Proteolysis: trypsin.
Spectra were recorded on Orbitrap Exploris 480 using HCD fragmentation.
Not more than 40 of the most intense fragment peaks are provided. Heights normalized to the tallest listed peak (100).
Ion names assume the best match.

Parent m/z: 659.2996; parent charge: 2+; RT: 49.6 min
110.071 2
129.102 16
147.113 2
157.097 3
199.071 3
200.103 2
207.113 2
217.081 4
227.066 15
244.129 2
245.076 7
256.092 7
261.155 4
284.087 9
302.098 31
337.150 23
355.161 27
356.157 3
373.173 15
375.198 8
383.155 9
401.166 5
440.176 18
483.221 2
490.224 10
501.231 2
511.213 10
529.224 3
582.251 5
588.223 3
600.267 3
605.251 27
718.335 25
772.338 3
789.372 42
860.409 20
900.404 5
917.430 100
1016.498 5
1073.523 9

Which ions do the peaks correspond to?
- y(1)+ +K, 147.11
- y(2)+ +N, 261.16
- y(3)+ +N, 375.20
- y(4)+ +D, 490.22
- y(5)+ +D, 605.25
- y(6)+ +I, 718.34
- y(7)+ +A, 789.37
- y(8)+ +A, 860.41
- y(9)+ +G, 917.43
- y(10)+ +V, 1016.50
- y(11)+ +G, 1073.52
- b(2)+ +ED, 245.08
- b(3)+ +G, 302.10
- b(4)+ +V, 401.17
- b(6)+ +GA, 529.22
- b(7)+ +A, 600.27
- y(1)-H2O+, 129.10
- y(2)-NH3+, 244.13
- y(5)-NH3+, 588.22
- y(7)-NH3+, 772.34
- y(9)-NH3+, 900.40
- b(2)-H2O+, 227.07
- b(3)-H2O+, 284.09
- b(4)-H2O+, 383.16
- b(5)-H2O+, 440.18
- b(6)-H2O+, 511.21
- b(7)-H2O+, 582.25
- a(2)+, 217.08
- a(4)+, 373.17
- a(6)+, 501.23
- int(GV), 157.10
- int(GAA), 200.10

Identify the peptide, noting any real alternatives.
EDGVGAAIDDNNK
Match confidence: 99%

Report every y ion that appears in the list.
y1, y2, y3, y4, y5, y6, y7, y8, y9, y10 and y11.

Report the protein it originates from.
Outer membrane basic lipo-protein (RL0196, Q1MMW7, Rhizobium johnstonii), residues 282 to 294 (other genes whose proteins hold it: 6).